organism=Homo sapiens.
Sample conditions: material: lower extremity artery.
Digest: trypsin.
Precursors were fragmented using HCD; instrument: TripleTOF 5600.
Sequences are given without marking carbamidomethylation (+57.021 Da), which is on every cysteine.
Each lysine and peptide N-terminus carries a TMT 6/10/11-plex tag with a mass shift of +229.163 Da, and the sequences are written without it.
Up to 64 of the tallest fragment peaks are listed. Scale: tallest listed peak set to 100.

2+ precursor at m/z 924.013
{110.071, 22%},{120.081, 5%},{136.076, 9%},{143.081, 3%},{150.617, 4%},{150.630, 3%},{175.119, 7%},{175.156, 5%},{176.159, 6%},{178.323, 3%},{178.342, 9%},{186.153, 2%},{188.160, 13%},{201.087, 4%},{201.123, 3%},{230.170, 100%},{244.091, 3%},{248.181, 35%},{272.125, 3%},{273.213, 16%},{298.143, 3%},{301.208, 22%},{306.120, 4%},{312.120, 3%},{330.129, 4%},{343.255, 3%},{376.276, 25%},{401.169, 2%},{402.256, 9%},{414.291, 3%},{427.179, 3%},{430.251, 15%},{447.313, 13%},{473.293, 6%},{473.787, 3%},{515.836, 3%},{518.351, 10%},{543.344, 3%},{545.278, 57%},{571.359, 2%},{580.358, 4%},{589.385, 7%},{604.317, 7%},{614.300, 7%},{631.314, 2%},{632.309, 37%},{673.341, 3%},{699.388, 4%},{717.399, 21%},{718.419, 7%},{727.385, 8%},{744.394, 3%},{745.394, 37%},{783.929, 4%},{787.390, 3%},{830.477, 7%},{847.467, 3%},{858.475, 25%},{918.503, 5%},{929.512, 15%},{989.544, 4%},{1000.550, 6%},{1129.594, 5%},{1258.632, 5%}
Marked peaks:
- 376.276: y1+
- 447.313: y2+
- 518.351: y3+
- 589.385: y4+
- 718.419: y5+
- 847.467: y6+
- 918.503: y7+
- 989.544: y8+
- 301.208: b1+
- 430.251: b2+
- 545.278: b3+
- 632.309: b4+
- 745.394: b5+
- 858.475: b6+
- 929.512: b7+
- 1000.550: b8+
- 1129.594: b9+
- 1258.632: b10+
- 614.300: b4-H2O+
- 727.385: b5-H2O+
- 273.213: a1+
- 402.256: a2+
- 604.317: a4+
- 717.399: a5+
- 830.477: a6+
- 143.081: AA internal
- 201.087: AE internal
- 201.123: SL internal
- 272.125: AAE internal
- 312.120: AEE-H2O internal
- 330.129: AEE internal
- 401.169: AAEE internal
- 230.170: whole tag
Interpretation: AEDSLLAAEEAAAK (0.99)
Chemical formula: C74[13C]8H137N17[15N]2O28; Matched intensity: 73%; Taxon: Homo sapiens